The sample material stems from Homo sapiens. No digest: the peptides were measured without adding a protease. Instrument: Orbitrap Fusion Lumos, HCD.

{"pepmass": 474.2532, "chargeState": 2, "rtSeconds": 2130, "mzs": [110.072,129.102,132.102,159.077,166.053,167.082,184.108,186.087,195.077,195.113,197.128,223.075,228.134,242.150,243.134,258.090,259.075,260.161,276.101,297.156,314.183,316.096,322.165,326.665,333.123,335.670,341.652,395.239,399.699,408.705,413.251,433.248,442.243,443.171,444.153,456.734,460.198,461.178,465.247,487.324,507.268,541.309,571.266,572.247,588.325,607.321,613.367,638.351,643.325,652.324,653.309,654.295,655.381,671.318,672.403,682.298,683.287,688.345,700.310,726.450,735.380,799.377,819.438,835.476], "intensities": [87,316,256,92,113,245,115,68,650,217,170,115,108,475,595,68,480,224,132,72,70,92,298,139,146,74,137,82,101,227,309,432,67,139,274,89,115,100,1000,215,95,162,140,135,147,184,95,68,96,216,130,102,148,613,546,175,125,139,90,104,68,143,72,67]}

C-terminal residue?
Leucine or isoleucine (L/I)

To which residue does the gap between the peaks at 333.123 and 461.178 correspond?
The gap comes to 128.055. The residue that fits is glutamine (Q), residue mass 128.059.

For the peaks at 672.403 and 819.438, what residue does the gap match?
For a gap of 147.035, the match is methionine (M) with oxidation, with residue mass 147.035.

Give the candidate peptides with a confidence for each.
QM(ox)GQKVQL
Reliability: confident, 99%

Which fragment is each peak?
132.102 y1, 186.087 GQ internal, 228.134 VQ internal, 242.150 y2-H2O, 243.134 y2-NH3, 258.090 b2-H2O, 259.075 b2-NH3, 260.161 y2, 276.101 b2, 314.183 GQK internal, 316.096 b3-NH3, 333.123 b3, 335.670 b6-H2O++, 399.699 b7-H2O++, 408.705 b7++, 413.251 GQKV internal, 443.171 b4-H2O, 444.153 b4-NH3, 461.178 b4, 465.247 parent-H2O++, 487.324 y4, 571.266 b5-H2O, 572.247 b5-NH3, 655.381 y6-NH3, 671.318 b6-NH3, 672.403 y6, 688.345 b6, 799.377 b7-NH3, 819.438 y7

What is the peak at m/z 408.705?
That peak, m/z 408.705, is b7++: the first 7 residues (QMGQKVQ), charge 2+.

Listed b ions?
b2, b3, b4, b6 and b7.

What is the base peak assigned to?
The peak at m/z 465.247 is parent-H2O++: the whole peptide after loss of water.

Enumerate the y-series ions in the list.
y1, y2, y4, y6 and y7.